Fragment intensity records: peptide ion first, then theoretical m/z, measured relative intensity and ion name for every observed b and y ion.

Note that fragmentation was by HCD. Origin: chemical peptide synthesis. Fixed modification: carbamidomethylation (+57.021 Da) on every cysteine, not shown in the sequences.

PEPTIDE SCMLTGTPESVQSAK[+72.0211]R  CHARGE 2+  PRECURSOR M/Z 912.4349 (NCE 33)
(175.119 m/z, 9) [y1+], (375.235 m/z, 2) [y2+], (446.272 m/z, 2) [y3+], (533.304 m/z, 6) [y4+], (537.283 m/z, 4) [y9++], (587.807 m/z, 1) [y10++], (650.264 m/z, 3) [b6+], (661.363 m/z, 7) [y5+], (760.431 m/z, 4) [y6+], (847.463 m/z, 12) [y7+]
(976.506 m/z, 3) [y8+], (1073.559 m/z, 100) [y9+], (1174.606 m/z, 11) [y10+], (1231.628 m/z, 43) [y11+], (1332.675 m/z, 38) [y12+], (1445.759 m/z, 9) [y13+], (1449.635 m/z, 1) [b14+], (1576.800 m/z, 4) [y14+]

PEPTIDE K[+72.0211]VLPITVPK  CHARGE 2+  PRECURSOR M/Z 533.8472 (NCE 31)
(147.113 m/z, 57) [y1+], (244.166 m/z, 100) [y2+], (255.668 m/z, 1) [b4++], (300.192 m/z, 71) [b2+], (327.713 m/z, 5) [y6++], (343.234 m/z, 5) [y3+], (384.255 m/z, 3) [y7++], (412.268 m/z, 6) [b7++], (413.276 m/z, 28) [b3+], (444.282 m/z, 9) [y4+]
(510.329 m/z, 3) [b4+], (557.366 m/z, 2) [y5+], (623.413 m/z, 2) [b5+], (654.419 m/z, 64) [y6+], (724.460 m/z, 2) [b6+], (767.503 m/z, 53) [y7+], (823.529 m/z, 1) [b7+], (866.571 m/z, 6) [y8+]

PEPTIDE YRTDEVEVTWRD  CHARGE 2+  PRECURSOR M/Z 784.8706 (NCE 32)
(134.045 m/z, 2) [y1+], (290.146 m/z, 9) [y2+], (320.172 m/z, 44) [b2+], (421.219 m/z, 9) [b3+], (447.204 m/z, 11) [b7++], (476.225 m/z, 13) [y3+], (496.738 m/z, 3) [b8++], (536.246 m/z, 100) [b4+], (577.273 m/z, 32) [y4+], (625.288 m/z, 3) [y10++]
(665.289 m/z, 23) [b5+], (676.341 m/z, 41) [y5+], (703.339 m/z, 11) [y11++], (718.352 m/z, 63) [b11++], (764.357 m/z, 13) [b6+], (805.384 m/z, 22) [y6+], (893.400 m/z, 47) [b7+], (904.452 m/z, 33) [y7+], (992.468 m/z, 17) [b8+], (1033.495 m/z, 45) [y8+]
(1093.516 m/z, 30) [b9+], (1148.522 m/z, 14) [y9+], (1249.570 m/z, 44) [y10+], (1279.595 m/z, 19) [b10+]

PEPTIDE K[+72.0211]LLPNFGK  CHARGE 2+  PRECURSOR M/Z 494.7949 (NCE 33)
(147.113 m/z, 20) [y1+], (204.134 m/z, 12) [y2+], (233.126 m/z, 100) [y4++], (314.207 m/z, 17) [b2+], (351.203 m/z, 10) [y3+], (427.292 m/z, 12) [b3+], (465.246 m/z, 5) [y4+], (562.298 m/z, 34) [y5+], (675.382 m/z, 26) [y6+], (788.466 m/z, 8) [y7+]

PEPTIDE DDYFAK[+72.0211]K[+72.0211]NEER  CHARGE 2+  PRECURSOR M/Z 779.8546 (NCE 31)
(175.119 m/z, 46) [y1+], (231.061 m/z, 19) [b2+], (304.162 m/z, 22) [y2+], (394.124 m/z, 50) [b3+], (433.204 m/z, 9) [y3+], (474.243 m/z, 3) [y6++], (509.762 m/z, 8) [y7++], (541.193 m/z, 9) [b4+], (547.247 m/z, 29) [y4+], (583.296 m/z, 14) [y8++]
(612.230 m/z, 11) [b5+], (628.278 m/z, 2) [b9++], (722.341 m/z, 10) [y10++], (747.363 m/z, 85) [y5+], (812.346 m/z, 3) [b6+], (947.479 m/z, 64) [y6+], (1018.516 m/z, 100) [y7+], (1165.585 m/z, 31) [y8+], (1328.648 m/z, 3) [y9+]

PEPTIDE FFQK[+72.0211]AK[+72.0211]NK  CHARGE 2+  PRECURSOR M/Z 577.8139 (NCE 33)
(147.113 m/z, 36) [y1+], (261.156 m/z, 100) [y2+], (295.144 m/z, 17) [b2+], (423.203 m/z, 8) [b3+], (430.745 m/z, 5) [y6++], (461.272 m/z, 23) [y3+], (504.280 m/z, 6) [y7++], (532.309 m/z, 45) [y4+], (623.319 m/z, 4) [b4+], (694.356 m/z, 2) [b5+]
(732.425 m/z, 52) [y5+], (860.484 m/z, 44) [y6+], (1007.552 m/z, 12) [y7+]

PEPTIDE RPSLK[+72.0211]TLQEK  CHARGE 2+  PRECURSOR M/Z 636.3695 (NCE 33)
(147.113 m/z, 60) [y1+], (254.161 m/z, 5) [b2+], (276.155 m/z, 43) [y2+], (327.700 m/z, 10) [b5++], (378.224 m/z, 29) [b6++], (404.214 m/z, 9) [y3+], (434.766 m/z, 8) [b7++], (454.277 m/z, 12) [b4+], (498.795 m/z, 8) [b8++], (517.298 m/z, 11) [y4+]
(558.319 m/z, 6) [y9++], (563.317 m/z, 5) [b9++], (618.346 m/z, 9) [y5+], (654.393 m/z, 26) [b5+], (755.441 m/z, 63) [b6+], (818.462 m/z, 6) [y6+], (868.525 m/z, 92) [b7+], (996.584 m/z, 100) [b8+], (1115.631 m/z, 19) [y9+], (1125.626 m/z, 69) [b9+]

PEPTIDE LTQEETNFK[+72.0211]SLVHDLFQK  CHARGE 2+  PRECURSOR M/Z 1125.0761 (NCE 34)
(147.113 m/z, 32) [y1+], (215.139 m/z, 33) [b2+], (275.171 m/z, 24) [y2+], (343.198 m/z, 20) [b3+], (422.240 m/z, 32) [y3+], (472.240 m/z, 24) [b4+], (535.324 m/z, 37) [y4+], (650.351 m/z, 38) [y5+], (787.410 m/z, 100) [y6+], (886.478 m/z, 43) [y7+]
(963.442 m/z, 16) [b8+], (999.562 m/z, 27) [y8+], (1086.594 m/z, 59) [y9+], (1286.710 m/z, 56) [y10+], (1433.779 m/z, 27) [y11+], (1547.822 m/z, 33) [y12+], (1648.869 m/z, 31) [y13+], (1714.828 m/z, 9) [b14+], (1777.912 m/z, 12) [y14+]

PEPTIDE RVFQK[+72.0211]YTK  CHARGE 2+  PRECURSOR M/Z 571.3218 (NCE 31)
(147.113 m/z, 100) [y1+], (248.160 m/z, 64) [y2+], (266.156 m/z, 1) [b4++], (366.214 m/z, 43) [b5++], (403.245 m/z, 10) [b3+], (411.224 m/z, 17) [y3+], (447.745 m/z, 1) [b6++], (498.269 m/z, 25) [b7++], (531.304 m/z, 30) [b4+], (611.340 m/z, 9) [y4+]
(731.420 m/z, 60) [b5+], (739.398 m/z, 3) [y5+], (886.467 m/z, 9) [y6+], (894.483 m/z, 43) [b6+], (985.535 m/z, 6) [y7+], (995.531 m/z, 26) [b7+]

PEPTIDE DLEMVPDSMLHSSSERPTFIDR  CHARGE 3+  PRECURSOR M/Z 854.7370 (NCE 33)
(175.119 m/z, 15) [y1+], (229.118 m/z, 17) [b2+], (290.146 m/z, 1) [y2+], (358.161 m/z, 34) [b3+], (489.201 m/z, 9) [b4+], (588.270 m/z, 1) [b5+], (647.823 m/z, 2) [y11++], (716.352 m/z, 5) [y12++], (748.399 m/z, 4) [y6+], (772.894 m/z, 2) [y13++]
(838.415 m/z, 2) [y14++], (881.931 m/z, 22) [y15++], (904.500 m/z, 1) [y7+], (939.444 m/z, 4) [y16++], (987.971 m/z, 100) [y17++], (1037.505 m/z, 11) [y18++], (1103.025 m/z, 9) [y19++], (1167.546 m/z, 4) [y20++]

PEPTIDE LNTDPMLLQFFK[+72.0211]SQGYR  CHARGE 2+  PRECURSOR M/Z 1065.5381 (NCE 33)
(175.119 m/z, 30) [y1+], (228.134 m/z, 32) [b2+], (329.182 m/z, 7) [b3+], (395.204 m/z, 10) [y3+], (444.209 m/z, 8) [b4+], (523.262 m/z, 7) [y4+], (610.294 m/z, 22) [y5+], (672.302 m/z, 13) [b6+], (785.386 m/z, 10) [b7+], (810.410 m/z, 22) [y6+]
(898.470 m/z, 6) [b8+], (957.479 m/z, 38) [y7+], (1104.547 m/z, 66) [y8+], (1232.606 m/z, 88) [y9+], (1345.690 m/z, 100) [y10+], (1458.774 m/z, 34) [y11+], (1589.814 m/z, 13) [y12+], (1686.867 m/z, 62) [y13+]

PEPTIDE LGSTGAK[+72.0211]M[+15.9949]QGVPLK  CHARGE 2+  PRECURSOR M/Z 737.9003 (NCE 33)
(147.113 m/z, 24) [y1+], (171.113 m/z, 13) [b2+], (258.145 m/z, 5) [b3+], (260.197 m/z, 11) [y2+], (357.250 m/z, 100) [y3+], (416.214 m/z, 2) [b5+], (456.318 m/z, 4) [y4+], (494.778 m/z, 2) [y8++], (513.340 m/z, 8) [y5+], (530.297 m/z, 1) [y9++]
(558.808 m/z, 1) [y10++], (608.306 m/z, 1) [b12++], (609.332 m/z, 2) [y11++], (641.398 m/z, 7) [y6+], (652.848 m/z, 1) [y12++], (687.367 m/z, 2) [b7+], (788.433 m/z, 12) [y7+], (834.403 m/z, 4) [b8+], (988.550 m/z, 9) [y8+], (1019.483 m/z, 2) [b10+]
(1059.587 m/z, 6) [y9+], (1116.608 m/z, 15) [y10+], (1217.656 m/z, 3) [y11+], (1361.709 m/z, 3) [y13+]